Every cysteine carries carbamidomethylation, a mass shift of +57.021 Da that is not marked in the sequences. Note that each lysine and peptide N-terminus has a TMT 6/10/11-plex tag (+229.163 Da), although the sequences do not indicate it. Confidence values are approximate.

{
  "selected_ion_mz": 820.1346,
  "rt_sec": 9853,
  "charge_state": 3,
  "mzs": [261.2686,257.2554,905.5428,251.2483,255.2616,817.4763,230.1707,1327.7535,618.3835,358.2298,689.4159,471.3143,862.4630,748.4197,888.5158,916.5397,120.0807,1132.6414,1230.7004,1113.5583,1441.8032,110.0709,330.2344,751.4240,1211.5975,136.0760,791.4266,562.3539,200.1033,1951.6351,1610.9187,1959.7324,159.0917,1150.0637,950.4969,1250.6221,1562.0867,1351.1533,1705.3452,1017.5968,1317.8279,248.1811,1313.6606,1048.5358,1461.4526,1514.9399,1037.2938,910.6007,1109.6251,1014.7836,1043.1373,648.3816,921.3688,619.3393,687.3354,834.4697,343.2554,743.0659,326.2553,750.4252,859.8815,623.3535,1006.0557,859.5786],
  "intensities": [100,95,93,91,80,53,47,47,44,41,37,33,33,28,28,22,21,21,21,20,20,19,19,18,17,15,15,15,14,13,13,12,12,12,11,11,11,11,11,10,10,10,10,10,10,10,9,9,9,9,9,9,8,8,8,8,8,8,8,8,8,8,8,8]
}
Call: QLFAQVTNPPIDPFREK
P(correct): 99%
Could also be: none in contention
Formula: C108[13C]8H182N26[15N]2O30
Error: +1.4 ppm
Intensity explained: 37%
Bonds covered: 10 of 16
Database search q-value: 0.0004
Species: Mytilus galloprovincialis
Labelled peaks:
* 905.5428 = y5
* 1230.7004 = y8
* 1327.7535 = y9
* 1441.8032 = y10
* 358.2298 = b1
* 471.3143 = b2
* 618.3835 = b3
* 689.4159 = b4
* 817.4763 = b5
* 916.5397 = b6
* 1017.5968 = b7
* 888.5158 = y5-NH3
* 330.2344 = a1
* 120.0807 = immonium F
* 230.1707 = intact tag
Likely co-fragmented peptide: ANFGATAWYHYDCIWK, charge 3, m/z 821.08; its peaks: y2 562.3539, b4 619.3393, b6 791.4266, b7 862.4630, y5 950.4969, y6 1113.5583, y7 1250.6221

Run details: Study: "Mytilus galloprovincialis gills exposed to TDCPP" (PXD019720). The origin of the sample is Mytilus galloprovincialis. Sample details: run type: fraction series; material: gills; mixed conditions: control, solvent control (acetone) and TDCPP 10 µg/L at 7 and 28 days; extract: high pH reversed-phase peptide fraction; fraction: fraction 7. The peptides come from proteins digested with trypsin. Measured on LTQ Orbitrap Elite.